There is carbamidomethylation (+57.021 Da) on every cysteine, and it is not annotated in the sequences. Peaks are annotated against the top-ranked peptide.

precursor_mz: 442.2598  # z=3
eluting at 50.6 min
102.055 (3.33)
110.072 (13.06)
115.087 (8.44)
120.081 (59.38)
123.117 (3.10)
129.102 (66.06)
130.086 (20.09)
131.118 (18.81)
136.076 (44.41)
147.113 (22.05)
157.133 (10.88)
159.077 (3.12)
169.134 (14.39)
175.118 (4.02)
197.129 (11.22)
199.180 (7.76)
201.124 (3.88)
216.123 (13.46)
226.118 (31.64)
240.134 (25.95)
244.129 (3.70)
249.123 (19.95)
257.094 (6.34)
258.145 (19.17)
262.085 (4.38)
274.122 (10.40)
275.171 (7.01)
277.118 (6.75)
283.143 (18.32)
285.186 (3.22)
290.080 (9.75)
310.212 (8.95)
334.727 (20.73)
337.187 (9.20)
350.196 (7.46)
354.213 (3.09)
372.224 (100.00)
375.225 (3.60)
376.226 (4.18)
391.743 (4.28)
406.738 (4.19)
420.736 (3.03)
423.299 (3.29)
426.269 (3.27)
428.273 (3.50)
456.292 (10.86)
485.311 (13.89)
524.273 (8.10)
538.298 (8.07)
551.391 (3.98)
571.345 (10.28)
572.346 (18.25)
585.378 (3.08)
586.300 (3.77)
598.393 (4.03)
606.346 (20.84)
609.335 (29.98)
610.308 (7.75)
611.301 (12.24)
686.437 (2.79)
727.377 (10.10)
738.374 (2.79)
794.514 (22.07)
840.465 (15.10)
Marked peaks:
* 102.055 = immonium E
* 129.102 = y1-H2O
* 130.086 = y1-NH3
* 147.113 = y1
* 258.145 = y2-NH3
* 274.122 = b2
* 275.171 = y2
* 310.212 = PVL internal
* 354.213 = y3-H2O
* 372.224 = y3
* 420.736 = b7^2
* 423.299 = PVLL internal
* 485.311 = y4
* 598.393 = y5
* 606.346 = y10^2
* 727.377 = b6
* 794.514 = y7
* 840.465 = b7
Candidates, best first:
#1 LCEKPVLLPQK	high
Mods: only the fixed ones | Formula: C60H105N15O16S | Theoretical neutral mass: 1323.7584 Da | Precursor mass error: -0.7 ppm | Explained intensity: 40% | Cleavages seen: 8 of 10 | Order not shown by the fragments: E3-K4, P5-V6

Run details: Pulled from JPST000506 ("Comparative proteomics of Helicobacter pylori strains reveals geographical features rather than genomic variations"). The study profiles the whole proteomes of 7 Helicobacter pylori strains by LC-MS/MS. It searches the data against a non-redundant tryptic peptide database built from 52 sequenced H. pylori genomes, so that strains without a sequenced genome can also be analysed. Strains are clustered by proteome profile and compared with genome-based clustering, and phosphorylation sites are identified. The sample: organism: Helicobacter pylori. Peptides were generated by digestion with trypsin.